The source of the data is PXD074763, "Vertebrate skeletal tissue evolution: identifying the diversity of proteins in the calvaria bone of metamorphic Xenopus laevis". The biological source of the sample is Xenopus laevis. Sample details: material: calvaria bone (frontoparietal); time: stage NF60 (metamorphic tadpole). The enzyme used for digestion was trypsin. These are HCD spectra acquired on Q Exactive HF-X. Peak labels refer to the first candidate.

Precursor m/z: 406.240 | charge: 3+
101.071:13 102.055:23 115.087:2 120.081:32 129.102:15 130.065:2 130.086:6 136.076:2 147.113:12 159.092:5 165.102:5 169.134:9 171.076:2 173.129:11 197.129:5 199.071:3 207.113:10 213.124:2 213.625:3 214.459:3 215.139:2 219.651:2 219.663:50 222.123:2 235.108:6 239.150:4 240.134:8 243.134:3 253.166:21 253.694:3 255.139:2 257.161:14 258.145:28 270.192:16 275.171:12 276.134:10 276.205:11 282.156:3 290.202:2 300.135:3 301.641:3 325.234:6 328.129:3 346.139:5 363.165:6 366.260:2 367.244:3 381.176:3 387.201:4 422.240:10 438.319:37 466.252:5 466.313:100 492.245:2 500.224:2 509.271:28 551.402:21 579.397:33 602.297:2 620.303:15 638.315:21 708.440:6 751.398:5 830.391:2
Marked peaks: y1 +K (147.113), y2 +Q (275.171), y3 +F (422.240), y4 +S (509.271), y4 2+ (255.139), y5 +E (638.315), y6 +L (751.398), b2 +IR (270.192), b3 +P (367.244), b4 +V (466.313), b5 +L (579.397), b5 2+ (290.202), b6 +E (708.440), y1-H2O (129.102), y1-NH3 (130.086), y2-H2O (257.161), y2-NH3 (258.145), y4-NH3 (492.245), y5-H2O (620.303), b2-NH3 (253.166), a4 (438.319), a5 (551.402), internal PV-CO (169.134), internal PV (197.129), internal SF-CO (207.113), internal LE-CO (215.139), internal SF (235.108), internal LE (243.134), internal FQ (276.134), internal SFQ (363.165), imm. Q (101.071), imm. E (102.055), imm. F (120.081)
Interpretation: IRPVLESFQK
Chance of being right: 99%
Elemental formula: C56H93N15O15; Monoisotopic mass: 1215.6976 Da; Share of listed intensity explained: 76%; Bonds covered: 8 of 9; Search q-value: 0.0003; Protein: Apolipoprotein A-I L homeolog precursor (apoa1.L, Q7ZYS5); Species: Xenopus laevis; Neutral mass: 1215.698 Da; Order not shown by the fragments: I1-R2